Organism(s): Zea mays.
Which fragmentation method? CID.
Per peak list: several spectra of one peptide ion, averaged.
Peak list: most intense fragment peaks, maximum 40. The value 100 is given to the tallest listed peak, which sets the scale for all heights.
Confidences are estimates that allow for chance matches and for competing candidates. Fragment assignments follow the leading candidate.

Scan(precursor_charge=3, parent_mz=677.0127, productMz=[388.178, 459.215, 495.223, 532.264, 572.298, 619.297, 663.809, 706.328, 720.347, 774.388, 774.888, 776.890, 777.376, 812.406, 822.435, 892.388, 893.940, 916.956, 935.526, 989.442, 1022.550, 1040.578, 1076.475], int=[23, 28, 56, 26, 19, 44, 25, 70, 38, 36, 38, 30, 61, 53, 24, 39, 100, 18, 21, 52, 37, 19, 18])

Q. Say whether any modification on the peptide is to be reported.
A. No.

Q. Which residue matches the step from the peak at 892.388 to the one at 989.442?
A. The spacing of 97.054 matches proline (P), whose residue mass is 97.053.

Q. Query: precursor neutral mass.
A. Subtract 1.00728 from the m/z and multiply the result by 3: 2028.016 Da.

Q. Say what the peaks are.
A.
| m/z | ion |
|---|---|
| 893.940 | y16^2+ |
| 706.328 | y6 |
| 777.376 | y7 |
| 495.223 | y9^2+ |
| 812.406 | y15^2+ |
| 989.442 | y9 |
| 619.297 | y5 |
| 892.388 | y8 |
| 720.347 | y13^2+ |
| 1022.550 | b9-H2O |
| 776.890 | y14^2+ |
| 459.215 | b4-H2O |
| 532.264 | y4 |
| 663.809 | y12^2+ |
| 822.435 | b7-H2O |
| 388.178 | b3-H2O |
| 935.526 | b8-H2O |
| 572.298 | b5-H2O |
| 1040.578 | b9 |
| 1076.475 | y10 |

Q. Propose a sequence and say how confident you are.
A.
1. ELYALLHLSPDASSEEVR (prob. 99%)

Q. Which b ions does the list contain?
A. b9.

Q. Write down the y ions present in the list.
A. y4, y5, y6, y7, y8, y9, y10, y12, y13, y14, y15 and y16.

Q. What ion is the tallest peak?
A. The peak at m/z 893.940 is y16^2+: the last 16 residues (YALLHLSPDASSEEVR), charge 2+.

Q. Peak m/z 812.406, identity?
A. The identity of the m/z 812.406 peak is y15^2+: the last 15 residues (ALLHLSPDASSEEVR), charge 2+.